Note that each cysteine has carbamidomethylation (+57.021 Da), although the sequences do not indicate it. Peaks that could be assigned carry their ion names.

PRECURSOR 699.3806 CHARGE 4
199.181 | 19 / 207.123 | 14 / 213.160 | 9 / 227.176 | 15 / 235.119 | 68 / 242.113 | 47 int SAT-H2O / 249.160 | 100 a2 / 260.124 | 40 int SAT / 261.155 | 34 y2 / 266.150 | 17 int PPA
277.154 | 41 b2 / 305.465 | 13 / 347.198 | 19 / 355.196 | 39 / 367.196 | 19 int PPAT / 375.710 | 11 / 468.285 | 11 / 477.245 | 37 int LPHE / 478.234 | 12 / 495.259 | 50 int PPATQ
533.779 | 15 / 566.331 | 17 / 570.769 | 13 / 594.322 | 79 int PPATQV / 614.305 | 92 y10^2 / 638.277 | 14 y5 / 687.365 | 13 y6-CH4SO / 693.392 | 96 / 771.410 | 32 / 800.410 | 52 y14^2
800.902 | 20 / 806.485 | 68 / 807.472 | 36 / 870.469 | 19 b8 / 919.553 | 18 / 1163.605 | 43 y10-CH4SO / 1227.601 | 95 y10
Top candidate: YLPPATQVVLISATLPHEILEM[Oxidation]TNK, probability 0.90
Modifications: oxidation on M22
Explained intensity: 59%
Organism: Homo sapiens
Neutral mass: 2793.493 Da

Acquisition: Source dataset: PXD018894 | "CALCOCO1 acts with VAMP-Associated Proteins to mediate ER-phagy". Source organism: Homo sapiens. Sample conditions: strain: Flp-In T-REx HEK293; material: cell lysate; genotype: stable expression of EGFP-CALCOCO1; treatment: bait: EGFP-CALCOCO1; extract: GFP immunoprecipitate. The protease here was trypsin. Acquisition details: instrument Q Exactive, fragmentation HCD.